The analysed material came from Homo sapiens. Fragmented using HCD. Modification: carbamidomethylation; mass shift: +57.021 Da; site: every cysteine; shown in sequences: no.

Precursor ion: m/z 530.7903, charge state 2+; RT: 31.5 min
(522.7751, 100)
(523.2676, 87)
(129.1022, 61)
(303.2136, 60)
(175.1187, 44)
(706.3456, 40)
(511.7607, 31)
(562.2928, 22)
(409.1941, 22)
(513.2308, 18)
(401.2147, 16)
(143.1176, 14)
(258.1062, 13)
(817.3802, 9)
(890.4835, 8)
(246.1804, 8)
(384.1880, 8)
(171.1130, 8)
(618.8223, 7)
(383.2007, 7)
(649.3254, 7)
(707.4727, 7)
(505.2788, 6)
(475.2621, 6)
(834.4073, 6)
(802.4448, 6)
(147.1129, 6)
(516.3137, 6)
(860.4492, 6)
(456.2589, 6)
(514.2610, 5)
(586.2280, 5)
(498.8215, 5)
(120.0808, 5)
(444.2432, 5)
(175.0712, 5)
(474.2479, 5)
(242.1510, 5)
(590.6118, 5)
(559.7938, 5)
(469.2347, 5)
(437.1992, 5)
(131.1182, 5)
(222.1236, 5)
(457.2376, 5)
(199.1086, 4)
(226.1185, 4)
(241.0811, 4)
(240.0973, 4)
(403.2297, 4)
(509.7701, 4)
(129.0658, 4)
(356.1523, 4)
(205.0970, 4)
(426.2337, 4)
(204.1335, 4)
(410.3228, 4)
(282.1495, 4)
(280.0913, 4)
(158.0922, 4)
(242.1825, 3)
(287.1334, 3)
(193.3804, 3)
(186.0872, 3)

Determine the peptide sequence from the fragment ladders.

A neutral mass of 1059.566 Da follows from the precursor at m/z 530.7903 with charge 2+.

y series, C-terminal end first, starting from the mass of water plus a proton (19.018):
y1 175.1187: +156.1009 = R
y2 303.2136: +128.0949 = K
y4 475.2621: +172.0485 = possibly D + G (order not shown)
y5 562.2928: +87.0307 = S
y6 649.3254: +87.0326 = S
y7 706.3456: +57.0202 = G
y8 834.4073: +128.0617 = Q
Difference between MH+ and the last y ion: 226.17 = possibly L/I + L/I

So far the sequence reads [226.17 Da]QGSS[172.0485 Da]KR, with masses in place of the unread parts.

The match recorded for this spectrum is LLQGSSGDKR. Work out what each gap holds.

- LL: calculated 226.168, observed 226.17
- GD: calculated 172.048, observed 172.0485
The whole peptide comes to 1059.567 Da, against 1059.566 measured.

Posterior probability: 99%
Assigned peaks: 303.2136 (y2) | 175.1187 (y1) | 706.3456 (y7) | 562.2928 (y5) | 409.1941 (y8-NH3 2+) | 401.2147 (y3-NH3) | 817.3802 (y8-NH3) | 649.3254 (y6) | 475.2621 (y4) | 834.4073 (y8) | 474.2479 (y9 2+) | 158.0922 (y1-NH3)